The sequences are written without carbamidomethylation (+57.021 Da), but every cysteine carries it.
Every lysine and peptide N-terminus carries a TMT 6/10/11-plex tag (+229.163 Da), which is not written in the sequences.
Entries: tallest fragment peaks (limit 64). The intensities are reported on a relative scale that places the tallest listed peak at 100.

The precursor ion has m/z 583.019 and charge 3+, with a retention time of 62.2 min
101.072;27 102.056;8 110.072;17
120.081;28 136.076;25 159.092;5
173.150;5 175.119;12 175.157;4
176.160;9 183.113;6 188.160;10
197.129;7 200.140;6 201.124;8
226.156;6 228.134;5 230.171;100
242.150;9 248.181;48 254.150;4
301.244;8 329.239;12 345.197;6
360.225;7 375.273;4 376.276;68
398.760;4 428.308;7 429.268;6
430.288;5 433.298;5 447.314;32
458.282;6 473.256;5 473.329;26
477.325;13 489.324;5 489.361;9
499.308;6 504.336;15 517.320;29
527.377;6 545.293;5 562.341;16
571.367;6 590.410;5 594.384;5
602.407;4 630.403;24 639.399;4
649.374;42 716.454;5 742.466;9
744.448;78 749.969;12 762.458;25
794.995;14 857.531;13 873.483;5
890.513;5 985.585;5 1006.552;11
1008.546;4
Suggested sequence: VSTLNIQLSDAK (0.99)
Chemical formula: C71[13C]8H137N17[15N]2O24
Calculated monoisotopic mass: 1746.0293 Da
Matched intensity: 59%
Bond coverage: 10 of 11
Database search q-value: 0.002
Protein's organism: Oreochromis niloticus
Precursor neutral mass: 1746.035 Da
Residues whose order the peaks leave open: S2-T3
Identified fragments:
  101.07 immonium Q
  183.11 internal-LS-H2O
  200.14 internal-LN-CO
  201.12 internal-LS
  228.13 internal-LN
  230.17 cleaved tag
  242.15 internal-IQ
  301.24 a1
  329.24 b1
  376.28 y1
  430.29 y2-NH3
  447.31 y2
  489.32 a3
  499.31 b3-H2O
  517.32 b3
  562.34 y3
  602.41 a4
  630.40 b4
  649.37 y4
  716.45 a5
  744.45 b5
  762.46 y5
  857.53 b6
  873.48 y6-NH3
  890.51 y6
  985.59 b7

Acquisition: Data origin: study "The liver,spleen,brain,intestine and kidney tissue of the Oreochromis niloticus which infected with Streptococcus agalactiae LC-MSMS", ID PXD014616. The sample was obtained from Oreochromis niloticus niloticus. Conditions of this sample: fraction: 5. Proteins were subjected to digestion with trypsin. MS2 spectra: HCD, acquired on Q Exactive.